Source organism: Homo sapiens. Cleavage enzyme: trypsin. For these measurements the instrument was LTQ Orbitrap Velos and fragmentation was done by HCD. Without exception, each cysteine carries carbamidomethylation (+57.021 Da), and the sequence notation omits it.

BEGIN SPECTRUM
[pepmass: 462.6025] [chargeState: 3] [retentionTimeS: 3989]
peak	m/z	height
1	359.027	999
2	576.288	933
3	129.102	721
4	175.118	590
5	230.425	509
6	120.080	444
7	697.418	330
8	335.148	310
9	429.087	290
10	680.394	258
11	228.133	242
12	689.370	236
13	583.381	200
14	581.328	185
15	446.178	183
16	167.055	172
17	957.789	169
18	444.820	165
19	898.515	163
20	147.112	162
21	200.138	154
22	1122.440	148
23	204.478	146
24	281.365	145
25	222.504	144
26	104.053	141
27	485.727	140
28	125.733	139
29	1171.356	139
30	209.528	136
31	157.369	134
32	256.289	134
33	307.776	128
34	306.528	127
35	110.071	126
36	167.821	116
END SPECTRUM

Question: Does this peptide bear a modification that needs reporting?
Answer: Nope.

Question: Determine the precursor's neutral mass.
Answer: 1384.786 Da = 3 × (m/z − 1.00728).

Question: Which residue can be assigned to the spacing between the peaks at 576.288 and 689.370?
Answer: Between the peaks lies a gap of 113.082, matching leucine or isoleucine (L/I), for which the residue mass is 113.084.

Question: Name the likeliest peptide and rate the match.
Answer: {"VKELINLIQCR": "confident, 98%"}

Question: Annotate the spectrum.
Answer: 175.118 y1, 335.148 y2, 446.178 y3-NH3, 576.288 y4, 583.381 b5, 680.394 b6-NH3, 689.370 y5, 697.418 b6